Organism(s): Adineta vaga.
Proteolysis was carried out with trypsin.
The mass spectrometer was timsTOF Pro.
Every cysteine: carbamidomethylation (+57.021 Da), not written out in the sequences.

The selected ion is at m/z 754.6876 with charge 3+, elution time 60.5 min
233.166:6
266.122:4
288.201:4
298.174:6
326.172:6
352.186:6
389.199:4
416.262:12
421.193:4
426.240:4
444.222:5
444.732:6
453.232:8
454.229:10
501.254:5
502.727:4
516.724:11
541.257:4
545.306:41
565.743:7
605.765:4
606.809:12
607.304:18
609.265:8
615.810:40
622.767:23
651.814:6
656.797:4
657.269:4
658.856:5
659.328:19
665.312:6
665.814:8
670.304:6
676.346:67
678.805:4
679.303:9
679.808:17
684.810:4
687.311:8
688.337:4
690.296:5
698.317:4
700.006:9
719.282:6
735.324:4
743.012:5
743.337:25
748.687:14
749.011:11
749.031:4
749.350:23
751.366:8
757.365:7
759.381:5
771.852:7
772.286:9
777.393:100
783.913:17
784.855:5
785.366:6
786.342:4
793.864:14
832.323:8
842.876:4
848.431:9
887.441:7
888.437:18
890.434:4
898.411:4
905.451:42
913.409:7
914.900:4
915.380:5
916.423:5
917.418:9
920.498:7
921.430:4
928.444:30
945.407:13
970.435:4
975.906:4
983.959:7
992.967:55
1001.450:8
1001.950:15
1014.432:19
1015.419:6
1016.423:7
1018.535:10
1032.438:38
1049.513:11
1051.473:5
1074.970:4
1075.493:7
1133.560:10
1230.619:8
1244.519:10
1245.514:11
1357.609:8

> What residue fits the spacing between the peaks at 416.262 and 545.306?
The gap is 129.044, which matches glutamate (E), residue mass 129.043.

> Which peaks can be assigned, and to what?
mz,ion
233.166,a2
288.201,y2
298.174,int LSP
326.172,int PDL
389.199,y6^2
416.262,y3
421.193,b3
444.222,y7-18^2
453.232,y7^2
454.229,int PDLQ
501.254,y8-17^2
516.724,b9^2
545.306,y4
606.809,y10-18^2
607.304,y10-17^2
615.810,y10^2
622.767,b11^2
659.328,y11^2
670.304,b12-18^2
676.346,y5
679.303,b12^2
743.337,b13^2
748.687,parent-18^3
749.011,parent-17^3
749.350,parent-17^3 13C
759.381,y6-18
777.393,y6
784.855,b14-18^2
793.864,b14^2
832.323,b7
887.441,y7-18
905.451,y7
914.900,b16-18^2
915.380,b16-17^2
917.418,a8
921.430,y16^2
945.407,b8
1001.450,y17^2
1001.950,y17^2 13C
1014.432,b9-18
1018.535,y8
1032.438,b9
1133.560,y9
1230.619,y10
1244.519,b11
1245.514,b11 13C
1357.609,b12

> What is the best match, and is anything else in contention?
IFCCHGGLSPDLQTMEQIR
Confidence: 99%
Lower-ranked matches: none in contention

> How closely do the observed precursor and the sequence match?
Calc. m/z 754.6870, error +0.8 ppm.